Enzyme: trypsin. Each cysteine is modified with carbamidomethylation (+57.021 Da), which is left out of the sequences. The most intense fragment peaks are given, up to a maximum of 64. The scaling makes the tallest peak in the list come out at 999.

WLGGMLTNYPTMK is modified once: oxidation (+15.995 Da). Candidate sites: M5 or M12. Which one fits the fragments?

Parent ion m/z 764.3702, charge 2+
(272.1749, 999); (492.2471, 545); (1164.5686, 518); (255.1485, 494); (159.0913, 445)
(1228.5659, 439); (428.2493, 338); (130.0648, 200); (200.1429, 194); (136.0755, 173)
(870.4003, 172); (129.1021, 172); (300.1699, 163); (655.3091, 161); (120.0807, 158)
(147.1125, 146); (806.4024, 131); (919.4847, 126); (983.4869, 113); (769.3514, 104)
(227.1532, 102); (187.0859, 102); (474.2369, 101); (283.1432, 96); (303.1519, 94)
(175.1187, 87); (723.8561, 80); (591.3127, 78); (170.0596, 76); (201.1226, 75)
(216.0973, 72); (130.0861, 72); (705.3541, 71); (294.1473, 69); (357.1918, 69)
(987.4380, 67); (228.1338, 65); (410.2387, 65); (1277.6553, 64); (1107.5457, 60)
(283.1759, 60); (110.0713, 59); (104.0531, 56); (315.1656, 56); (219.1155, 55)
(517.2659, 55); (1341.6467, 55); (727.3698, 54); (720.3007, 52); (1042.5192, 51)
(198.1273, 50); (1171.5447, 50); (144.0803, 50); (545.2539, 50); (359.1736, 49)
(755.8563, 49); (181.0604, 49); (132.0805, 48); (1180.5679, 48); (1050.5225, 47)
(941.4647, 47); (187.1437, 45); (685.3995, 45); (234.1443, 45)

It sits on M12: WLGGMLTNYPTM[Oxidation]K. Agreement with y4 at 492.2471, y5 at 655.3091 and y7 at 870.4003 is found for M12 but not for M5.

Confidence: confident
Peak identities: 147.1125 = y1; 294.1473 = y2; 492.2471 = y4; 655.3091 = y5; 769.3514 = y6; 870.4003 = y7; 983.4869 = y8; 1171.5447 = y10; 1228.5659 = y11; 1341.6467 = y12; 300.1699 = b2; 357.1918 = b3; 545.2539 = b5; 129.1021 = y1-H2O; 130.0861 = y1-NH3; 428.2493 = y4-CH4SO; 474.2369 = y4-H2O; 591.3127 = y5-CH4SO; 705.3541 = y6-CH4SO; 806.4024 = y7-CH4SO; 919.4847 = y8-CH4SO; 1050.5225 = y9-CH4SO; 1107.5457 = y10-CH4SO; 1164.5686 = y11-CH4SO; 1277.6553 = y12-CH4SO; 272.1749 = a2; 755.8563 = parent-NH3^2; 216.0973 = internal-TN; 228.1338 = internal-LGG; 359.1736 = internal-LGGM; 104.0531 = imm M; 136.0755 = imm Y; 159.0913 = imm W